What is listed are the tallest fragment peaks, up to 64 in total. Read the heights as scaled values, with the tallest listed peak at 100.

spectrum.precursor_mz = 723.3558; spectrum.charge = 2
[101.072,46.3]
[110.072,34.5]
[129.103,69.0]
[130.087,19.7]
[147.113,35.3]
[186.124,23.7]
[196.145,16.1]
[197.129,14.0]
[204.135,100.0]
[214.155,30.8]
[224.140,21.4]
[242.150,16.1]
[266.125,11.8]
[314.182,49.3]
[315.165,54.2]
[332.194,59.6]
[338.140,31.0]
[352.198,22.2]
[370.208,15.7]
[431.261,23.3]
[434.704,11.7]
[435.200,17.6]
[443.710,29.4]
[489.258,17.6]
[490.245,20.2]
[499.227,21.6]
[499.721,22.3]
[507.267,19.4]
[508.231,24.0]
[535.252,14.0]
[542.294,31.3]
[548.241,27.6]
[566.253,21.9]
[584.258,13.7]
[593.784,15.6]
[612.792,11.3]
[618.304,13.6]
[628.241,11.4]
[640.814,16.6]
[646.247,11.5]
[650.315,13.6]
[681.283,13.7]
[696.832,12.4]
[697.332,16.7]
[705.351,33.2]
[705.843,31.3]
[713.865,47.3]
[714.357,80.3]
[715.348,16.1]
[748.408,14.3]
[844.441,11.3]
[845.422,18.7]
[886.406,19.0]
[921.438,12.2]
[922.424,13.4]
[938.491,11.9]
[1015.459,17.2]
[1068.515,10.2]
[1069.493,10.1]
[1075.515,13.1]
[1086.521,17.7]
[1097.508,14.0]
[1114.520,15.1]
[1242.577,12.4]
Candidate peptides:
  QLQHQLNEVQGK + an aluminium ion in place of three protons (+23.958 Da) (site open) | probable, 90%
Precursor neutral mass: 1444.697 Da
Ion assignments:
m/z 204.14: y(2)
m/z 714.36: precursor-H2O 2+
m/z 129.10: y(1)-H2O
m/z 332.19: y(3)
m/z 315.17: y(3)-NH3
m/z 314.18: y(3)-H2O
m/z 101.07: a(1)
m/z 147.11: y(1)
m/z 110.07: H immonium
m/z 214.16: a(2)
m/z 508.23: b(8) 2+
m/z 186.12: y(2)-H2O
m/z 431.26: y(4)
m/z 499.72: b(8)-NH3 2+
m/z 352.20: b(3)-H2O
m/z 566.25: y(5)-H2O
m/z 499.23: b(8)-H2O 2+
m/z 224.14: b(2)-H2O
m/z 490.25: b(4)-NH3
m/z 130.09: y(1)-NH3
m/z 507.27: b(4)
m/z 845.42: b(7)-NH3
m/z 1086.52: a(9)
m/z 489.26: b(4)-H2O
m/z 1015.46: b(8)
m/z 242.15: b(2)
m/z 370.21: b(3)
m/z 593.78: y(10)-H2O 2+
m/z 1114.52: b(9)
m/z 748.41: b(6)
m/z 1097.51: b(9)-NH3
m/z 584.26: y(5)
m/z 681.28: y(6)-NH3
m/z 618.30: b(5)-NH3
m/z 922.42: y(8)-NH3
m/z 1242.58: b(10)
m/z 921.44: y(8)-H2O
m/z 266.13: internal-QH
m/z 844.44: b(7)-H2O
m/z 612.79: b(10)-H2O 2+

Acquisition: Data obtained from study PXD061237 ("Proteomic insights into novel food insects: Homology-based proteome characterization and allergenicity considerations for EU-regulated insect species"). Six edible insect species were profiled by nanoflow LC-MS/MS to build homology-based protein databases and detect allergens. The design compares species rather than treatments. Recorded for this sample: material: dried whole insect powder. The protease used was trypsin. Instrument for these spectra: Q Exactive HF.